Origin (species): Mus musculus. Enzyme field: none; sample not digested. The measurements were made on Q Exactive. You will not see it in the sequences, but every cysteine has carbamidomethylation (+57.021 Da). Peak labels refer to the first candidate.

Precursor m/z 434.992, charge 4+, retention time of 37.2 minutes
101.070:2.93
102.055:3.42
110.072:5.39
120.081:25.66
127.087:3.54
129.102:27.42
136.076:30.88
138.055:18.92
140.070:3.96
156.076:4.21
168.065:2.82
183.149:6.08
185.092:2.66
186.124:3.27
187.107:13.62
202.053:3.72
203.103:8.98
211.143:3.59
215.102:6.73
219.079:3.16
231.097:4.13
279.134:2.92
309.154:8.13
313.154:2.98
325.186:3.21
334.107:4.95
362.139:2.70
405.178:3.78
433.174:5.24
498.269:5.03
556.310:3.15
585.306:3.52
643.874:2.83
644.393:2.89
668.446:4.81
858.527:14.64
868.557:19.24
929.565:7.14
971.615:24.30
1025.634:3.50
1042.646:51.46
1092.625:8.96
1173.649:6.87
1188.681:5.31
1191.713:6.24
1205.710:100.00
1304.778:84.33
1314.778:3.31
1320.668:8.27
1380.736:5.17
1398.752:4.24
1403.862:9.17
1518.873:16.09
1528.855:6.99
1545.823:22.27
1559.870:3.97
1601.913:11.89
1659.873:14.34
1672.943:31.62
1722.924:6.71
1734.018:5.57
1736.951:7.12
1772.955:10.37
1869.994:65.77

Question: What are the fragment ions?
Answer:
858.527,y7
971.615,y8
1042.646,y9
1205.710,y10
1304.778,y11
1518.873,y13
219.079,b2
334.107,b3
433.174,b4
186.124,y3-H2O^2
1188.681,y10-NH3
1601.913,y14-CH4SO
405.178,a4
1736.951,precursor
187.107,int. DV-CO
215.102,int. DV
362.139,int. M(+15.99)DV
101.070,Imm-Q
136.076,Imm-Y

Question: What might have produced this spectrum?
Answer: AM(+15.99)DVVYALKRQGRTL
Posterior probability: 0.99

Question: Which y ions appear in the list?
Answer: y7, y8, y9, y10, y11 and y13.

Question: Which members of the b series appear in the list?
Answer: b2, b3 and b4.

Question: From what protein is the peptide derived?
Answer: Histone H4 (H4c1, P62806), residues 84 to 98; number of other genes with the same peptide: 1.

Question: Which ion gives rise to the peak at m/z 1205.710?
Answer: The annotation at m/z 1205.710 is y10, which stands for the last 10 residues (YALKRQGRTL), charge 1+.